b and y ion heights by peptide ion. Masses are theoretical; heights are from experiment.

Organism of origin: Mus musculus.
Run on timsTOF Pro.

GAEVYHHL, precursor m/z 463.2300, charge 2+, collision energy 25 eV
357.177 [4] [b4]
406.220 [27] [y3]
520.240 [21] [b5]
569.283 [100] [y4]
657.299 [21] [b6]
668.352 [62] [y5]
794.358 [5] [b7]
797.394 [78] [y6]

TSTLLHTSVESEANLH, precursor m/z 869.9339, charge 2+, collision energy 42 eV
383.204 [55] [y3]
583.283 [100] [y5]
653.362 [57] [b6]
670.315 [68] [y6]
754.409 [45] [b7]
841.441 [14] [b8]
898.427 [32] [y8]
940.510 [28] [b9]
985.458 [72] [y9]
1086.506 [12] [y10]

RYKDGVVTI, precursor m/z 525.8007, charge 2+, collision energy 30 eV
320.172 [29] [b2]
332.218 [33] [y3]
448.267 [33] [b3]
563.294 [100] [b4]
620.315 [69] [b5]
719.383 [82] [b6]
731.430 [11] [y7]
818.452 [86] [b7]
919.500 [55] [b8]

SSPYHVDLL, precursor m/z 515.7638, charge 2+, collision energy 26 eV
360.213 [13] [y3]
435.187 [29] [b4]
459.281 [31] [y4]
572.246 [17] [b5]
596.340 [36] [y5]
671.315 [14] [b6]
759.404 [4] [y6]
786.342 [33] [b7]
856.456 [100] [y7]
899.426 [23] [b8]
943.488 [11] [y8]

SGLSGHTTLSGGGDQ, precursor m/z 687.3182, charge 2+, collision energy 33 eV
319.125 [21] [y3]
345.177 [19] [b4]
376.146 [28] [y4]
402.198 [18] [b5]
433.168 [46] [y5]
520.200 [100] [y6]
539.257 [31] [b6]
633.284 [20] [y7]
640.305 [25] [b7]
734.332 [22] [y8]
741.353 [73] [b8]
835.379 [32] [y9]
854.437 [63] [b9]
941.469 [46] [b10]
972.438 [22] [y10]
998.490 [42] [b11]
1029.460 [8] [y11]
1055.512 [37] [b12]

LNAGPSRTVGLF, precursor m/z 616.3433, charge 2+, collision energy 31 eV
299.171 [74] [b3]
336.192 [53] [y3]
356.193 [81] [b4]
435.260 [39] [y4]
696.379 [40] [b7]
779.441 [56] [y7]
797.426 [17] [b8]
876.494 [100] [y8]
896.495 [53] [b9]
933.515 [76] [y9]
953.516 [20] [b10]
1004.552 [37] [y10]
1066.600 [36] [b11]

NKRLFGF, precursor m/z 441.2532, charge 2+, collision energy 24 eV
370.176 [39] [y3]
399.246 [65] [b3]
483.260 [28] [y4]
512.330 [100] [b4]
639.361 [70] [y5]
659.399 [43] [b5]
716.420 [48] [b6]
767.456 [21] [y6]

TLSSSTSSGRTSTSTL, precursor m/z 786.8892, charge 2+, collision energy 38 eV
302.171 [65] [b3]
320.182 [96] [y3]
389.203 [24] [b4]
476.235 [61] [b5]
508.261 [46] [y5]
577.283 [64] [b6]
609.309 [29] [y6]
664.315 [71] [b7]
751.347 [60] [b8]
765.410 [65] [y7]
822.432 [100] [y8]
909.464 [78] [y9]
996.496 [93] [y10]
1065.517 [60] [b11]
1097.543 [99] [y11]

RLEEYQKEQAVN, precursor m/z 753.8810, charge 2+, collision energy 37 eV
399.235 [51] [b3]
528.278 [32] [b4]
560.267 [49] [y5]
688.362 [51] [y6]
691.341 [55] [b5]
819.400 [100] [b6]
947.495 [47] [b7]
1076.537 [45] [b8]

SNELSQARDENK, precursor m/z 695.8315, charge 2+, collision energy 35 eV
331.125 [100] [b3]
390.198 [47] [y3]
444.209 [36] [b4]
505.225 [61] [y4]
531.241 [52] [b5]
661.326 [32] [y5]
732.363 [48] [y6]
860.422 [26] [y7]
886.438 [40] [b8]
947.454 [67] [y8]
1001.465 [39] [b9]
1060.538 [51] [y9]